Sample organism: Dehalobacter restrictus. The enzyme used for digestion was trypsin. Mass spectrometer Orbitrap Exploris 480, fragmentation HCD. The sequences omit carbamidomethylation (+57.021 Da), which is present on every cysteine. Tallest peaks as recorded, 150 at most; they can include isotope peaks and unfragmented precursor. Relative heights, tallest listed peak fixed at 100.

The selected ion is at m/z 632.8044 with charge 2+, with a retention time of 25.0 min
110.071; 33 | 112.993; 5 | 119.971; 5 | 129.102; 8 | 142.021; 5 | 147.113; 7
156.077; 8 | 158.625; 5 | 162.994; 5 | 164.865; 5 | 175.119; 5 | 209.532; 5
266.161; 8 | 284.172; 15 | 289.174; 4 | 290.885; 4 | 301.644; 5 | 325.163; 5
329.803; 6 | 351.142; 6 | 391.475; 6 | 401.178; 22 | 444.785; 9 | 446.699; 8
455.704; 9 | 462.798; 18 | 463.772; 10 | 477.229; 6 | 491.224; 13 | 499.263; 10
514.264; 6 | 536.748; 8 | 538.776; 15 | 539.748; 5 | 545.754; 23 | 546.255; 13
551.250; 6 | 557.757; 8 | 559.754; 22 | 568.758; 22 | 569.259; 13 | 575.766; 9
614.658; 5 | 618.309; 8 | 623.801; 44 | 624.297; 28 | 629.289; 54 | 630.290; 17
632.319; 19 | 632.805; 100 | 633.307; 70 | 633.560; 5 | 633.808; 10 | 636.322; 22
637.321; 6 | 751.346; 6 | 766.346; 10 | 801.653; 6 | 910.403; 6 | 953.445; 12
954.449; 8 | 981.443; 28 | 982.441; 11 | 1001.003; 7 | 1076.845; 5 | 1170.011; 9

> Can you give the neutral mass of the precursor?
1263.594 Da, i.e. (m/z − 1.00728) × 2.

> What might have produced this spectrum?
REDLN[Deamidated]HSGAHK
Est. probability: 0.99

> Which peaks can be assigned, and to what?
y1 = 147.113 | y2 = 284.172 | y5 = 499.263 | y6 = 636.322 | y7 = 751.346 | b3 = 401.178 | b4 = 514.264 | b5 = 629.289 | b6 = 766.346 | b8 = 910.403 | b8++ = 455.704 | b9 = 981.443 | b9++ = 491.224 | b10++ = 559.754 | y1-H2O = 129.102 | y2-H2O = 266.161 | y6-H2O = 618.309 | y10-H2O++ = 545.754 | b8-H2O++ = 446.699 | a9 = 953.445 | p-H2O++ = 623.801 | p++ = 632.805 | imm(H) = 110.071 | y10-H2O++ isotope = 546.255 | b5 isotope = 630.290 | p++ isotope = 633.307 | p++ 2nd isotope = 633.808 | y6 isotope = 637.321 | a9 isotope = 954.449 | b9 isotope = 982.441

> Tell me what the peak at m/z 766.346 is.
m/z 766.346: b6, the first 6 residues (REDLNH), charge 1+.

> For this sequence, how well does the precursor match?
Calculated m/z: 632.8051; error: -1.1 ppm.

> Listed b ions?
b3, b4, b5, b6, b8, b9 and b10.

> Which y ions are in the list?
y1, y2, y5, y6 and y7.